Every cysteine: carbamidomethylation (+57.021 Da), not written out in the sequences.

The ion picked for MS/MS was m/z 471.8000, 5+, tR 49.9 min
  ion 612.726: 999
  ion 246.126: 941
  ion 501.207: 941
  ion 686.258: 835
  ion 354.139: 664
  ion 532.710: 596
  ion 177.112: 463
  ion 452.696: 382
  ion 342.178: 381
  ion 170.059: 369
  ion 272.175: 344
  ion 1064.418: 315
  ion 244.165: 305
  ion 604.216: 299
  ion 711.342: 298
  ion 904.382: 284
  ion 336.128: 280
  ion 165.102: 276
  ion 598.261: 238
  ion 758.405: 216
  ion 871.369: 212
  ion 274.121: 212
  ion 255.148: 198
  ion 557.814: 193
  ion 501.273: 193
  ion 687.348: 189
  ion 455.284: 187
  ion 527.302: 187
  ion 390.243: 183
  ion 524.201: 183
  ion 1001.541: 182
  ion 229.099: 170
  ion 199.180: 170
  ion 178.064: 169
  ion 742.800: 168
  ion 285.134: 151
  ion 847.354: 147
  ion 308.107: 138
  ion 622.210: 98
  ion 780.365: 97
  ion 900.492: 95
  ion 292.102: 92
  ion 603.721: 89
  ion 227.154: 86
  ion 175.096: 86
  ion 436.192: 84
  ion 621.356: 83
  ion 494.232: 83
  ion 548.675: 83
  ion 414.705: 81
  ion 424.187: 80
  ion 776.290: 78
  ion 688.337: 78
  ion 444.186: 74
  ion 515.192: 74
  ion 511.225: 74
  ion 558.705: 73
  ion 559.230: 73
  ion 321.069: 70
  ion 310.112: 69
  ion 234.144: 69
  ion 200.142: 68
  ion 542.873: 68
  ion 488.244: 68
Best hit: DTHFPICIFCCGCCHRSK (99%)
Elemental formula: C97H147N31O28S5 | Theoretical neutral mass: 2353.9635 Da | Share of listed intensity explained: 63% | From protein: Hepcidin (HAMP, P81172) | Position in protein: 60-77 | Protein's organism: Homo sapiens | Observed mass: 2353.964 Da | Order not fixed by the main ion series: D1-H3, S17-K18
Ion assignments: 234.144 y2, 246.126 int. IC-28, 255.148 y4-18^2, 274.121 int. IC, 285.134 int. HF, 308.107 int. FC, 321.069 int. CC, 336.128 b3-18, 354.139 b3, 390.243 y3, 424.187 y6^2, 436.192 b7^2, 444.186 y7-17^2, 452.696 y7^2, 501.207 b4, 524.201 y8-17^2, 527.302 y4, 532.710 y8^2, 598.261 b5, 603.721 y9-18^2, 604.216 y9-17^2, 612.726 y9^2, 686.258 y10^2, 711.342 b6, 742.800 y11^2, 847.354 y6, 871.369 b7, 904.382 y7, 1064.418 y8

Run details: Sampled organism(s): Homo sapiens. Recorded for this sample: material: urine; method: MStern blot, Q Exactive, 75 min gradient, DDA. The sample was digested using trypsin. Fragmentation was carried out by HCD.